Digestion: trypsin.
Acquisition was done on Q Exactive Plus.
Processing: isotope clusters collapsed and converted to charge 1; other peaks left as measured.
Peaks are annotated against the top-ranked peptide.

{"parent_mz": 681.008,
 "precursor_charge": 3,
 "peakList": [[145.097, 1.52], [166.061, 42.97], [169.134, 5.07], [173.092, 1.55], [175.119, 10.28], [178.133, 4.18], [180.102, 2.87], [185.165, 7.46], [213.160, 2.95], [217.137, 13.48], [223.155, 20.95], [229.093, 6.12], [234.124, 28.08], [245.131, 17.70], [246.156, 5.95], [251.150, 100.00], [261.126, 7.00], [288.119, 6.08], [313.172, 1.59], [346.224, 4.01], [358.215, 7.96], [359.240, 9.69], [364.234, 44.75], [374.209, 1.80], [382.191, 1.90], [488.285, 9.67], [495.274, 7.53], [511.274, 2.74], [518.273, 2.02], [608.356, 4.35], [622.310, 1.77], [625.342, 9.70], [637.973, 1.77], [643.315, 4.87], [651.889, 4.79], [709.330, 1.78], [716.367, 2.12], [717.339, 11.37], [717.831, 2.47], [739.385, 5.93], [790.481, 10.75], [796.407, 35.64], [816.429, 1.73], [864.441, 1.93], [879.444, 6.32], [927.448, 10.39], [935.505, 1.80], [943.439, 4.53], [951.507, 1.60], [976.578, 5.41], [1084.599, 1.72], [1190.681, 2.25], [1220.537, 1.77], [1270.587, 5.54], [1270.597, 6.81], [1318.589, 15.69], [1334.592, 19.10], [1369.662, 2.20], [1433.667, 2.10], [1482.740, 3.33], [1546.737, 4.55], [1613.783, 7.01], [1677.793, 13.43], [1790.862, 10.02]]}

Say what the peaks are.
175.119 (y(1)); 246.156 (y(2)); 359.240 (y(3)); 488.285 (y(4)); 625.342 (y(5)); 313.172 (y(5)++); 739.385 (y(6)); 796.407 (y(7)); 943.439 (y(8)); 1220.537 (y(10)); 1334.592 (y(12)); 1433.667 (y(13)); 717.339 (y(13)++); 1546.737 (y(14)); 1677.793 (y(15)); 1790.862 (y(16)); 251.150 (b(2)); 364.234 (b(3)); 495.274 (b(4)); 608.356 (b(5)); 935.505 (b(9)); 879.444 (y(8)-CH4SO); 1270.597 (y(12)-CH4SO); 1369.662 (y(13)-CH4SO); 1482.740 (y(14)-CH4SO); 1613.783 (y(15)-CH4SO); 346.224 (b(3)-H2O); 643.315 (b(12)-NH3++); 223.155 (a(2)); 185.165 (LV-CO internal); 213.160 (LV internal); 217.137 (LM-CO internal); 229.093 (GGN internal); 245.131 (LM internal); 358.215 (LML internal); 382.191 (HLM internal)

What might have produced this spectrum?
IHLMLVGGNYM(ox)GNHELAR, near certain, 99%